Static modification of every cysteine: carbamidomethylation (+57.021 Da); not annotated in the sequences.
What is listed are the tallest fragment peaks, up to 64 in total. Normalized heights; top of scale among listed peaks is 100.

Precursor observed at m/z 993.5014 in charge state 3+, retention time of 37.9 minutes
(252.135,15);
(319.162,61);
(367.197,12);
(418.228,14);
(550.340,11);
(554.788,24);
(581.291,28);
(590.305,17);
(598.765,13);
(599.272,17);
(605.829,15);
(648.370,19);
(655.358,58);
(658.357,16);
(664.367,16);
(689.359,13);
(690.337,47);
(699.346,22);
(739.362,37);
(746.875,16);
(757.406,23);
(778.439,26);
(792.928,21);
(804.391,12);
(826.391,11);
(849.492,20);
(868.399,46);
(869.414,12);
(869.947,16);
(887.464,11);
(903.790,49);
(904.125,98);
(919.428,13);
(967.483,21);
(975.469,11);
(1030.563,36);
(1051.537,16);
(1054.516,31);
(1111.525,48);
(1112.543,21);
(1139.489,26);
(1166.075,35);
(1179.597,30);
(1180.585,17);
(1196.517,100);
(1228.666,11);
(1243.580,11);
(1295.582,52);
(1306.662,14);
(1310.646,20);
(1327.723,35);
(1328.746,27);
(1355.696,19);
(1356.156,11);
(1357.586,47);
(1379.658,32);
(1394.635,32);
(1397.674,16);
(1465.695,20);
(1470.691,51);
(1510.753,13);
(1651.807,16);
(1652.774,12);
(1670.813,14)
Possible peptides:
  TPAPPLAPGDLPTVWAVVGGYDDEGEAKR - high
Modifications: none
Calculated monoisotopic mass: 2977.4822 Da
Precursor error: +0.1 ppm
Cleavages seen: 14 of 28
Protein: Methyltransferase (MXAN_2401, Q1D9Q2)
Measured neutral mass: 2977.482 Da
Fragment annotation: y6+ (689.359); y7+ (804.391); y8+ (919.428); y10+ (1139.489); y11+ (1196.517); y11++ (598.765); y12+ (1295.582); y13+ (1394.635); y14+ (1465.695); y15++ (826.391); y22++ (1166.075); y25++ (1306.662); y26+++ (903.790); b4+ (367.197); b7+ (648.370); b11+ (1030.563); b13+ (1228.666); b14+ (1327.723); b3-H2O+ (252.135); int. PGDLPT (581.291); y11++ isotope (599.272); y26+++ isotope (904.125)

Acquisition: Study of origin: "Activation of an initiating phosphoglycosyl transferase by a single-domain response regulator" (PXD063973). Species of origin: Myxococcus xanthus DK 1622. Sample conditions: strain: DK1622 background; material: cells. enzyme=trypsin. The instrument was Orbitrap Exploris 480, and the fragmentation method was HCD.